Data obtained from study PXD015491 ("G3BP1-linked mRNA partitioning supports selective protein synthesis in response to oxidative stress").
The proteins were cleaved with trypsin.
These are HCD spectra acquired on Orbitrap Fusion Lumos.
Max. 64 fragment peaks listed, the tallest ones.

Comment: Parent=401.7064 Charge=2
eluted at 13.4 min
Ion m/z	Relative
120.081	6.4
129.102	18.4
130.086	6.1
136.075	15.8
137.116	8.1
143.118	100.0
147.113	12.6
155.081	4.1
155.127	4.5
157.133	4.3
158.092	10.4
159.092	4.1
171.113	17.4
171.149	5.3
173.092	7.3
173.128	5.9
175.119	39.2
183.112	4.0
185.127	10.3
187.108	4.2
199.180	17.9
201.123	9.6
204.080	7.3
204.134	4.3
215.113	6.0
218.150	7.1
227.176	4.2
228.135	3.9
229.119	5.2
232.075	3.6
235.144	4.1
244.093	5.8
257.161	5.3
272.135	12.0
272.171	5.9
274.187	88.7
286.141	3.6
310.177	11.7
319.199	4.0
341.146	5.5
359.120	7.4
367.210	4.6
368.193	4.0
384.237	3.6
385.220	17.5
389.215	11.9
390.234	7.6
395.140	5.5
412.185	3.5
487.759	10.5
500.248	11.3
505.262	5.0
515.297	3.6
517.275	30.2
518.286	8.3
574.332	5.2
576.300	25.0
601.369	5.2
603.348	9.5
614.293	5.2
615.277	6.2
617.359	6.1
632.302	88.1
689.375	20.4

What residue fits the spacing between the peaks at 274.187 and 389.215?
The gap amounts to 115.028; the matching residue is aspartate (D) at residue mass 115.027.

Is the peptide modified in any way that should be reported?
No modification to report.

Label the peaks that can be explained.
y1 +R 175.119, y2 +V 274.187, y3 +D 389.215, y4 +Q 517.275, y5 +D 632.302, b2 +GL 171.113, b3 +D 286.141, y1-17 158.092, y2-17 257.161, y4-17 500.248, y5-18 614.293, y5-17 615.277, a2 143.118, int. LD-28 201.123, int. LD 229.119, int. DQ 244.093, int. DQD 359.120

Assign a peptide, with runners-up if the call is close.
GLDQDVR
Estimated confidence: near certain, 98%

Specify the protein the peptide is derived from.
2'-5'-oligoadenylate synthase-like protein (OASL, Q15646), residues 54 to 60.

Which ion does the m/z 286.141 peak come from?
The identity of the m/z 286.141 peak is b3: the first 3 residues (GLD), charge 1+.

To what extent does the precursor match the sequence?
Calculated m/z: 401.7063; error: +0.2 ppm.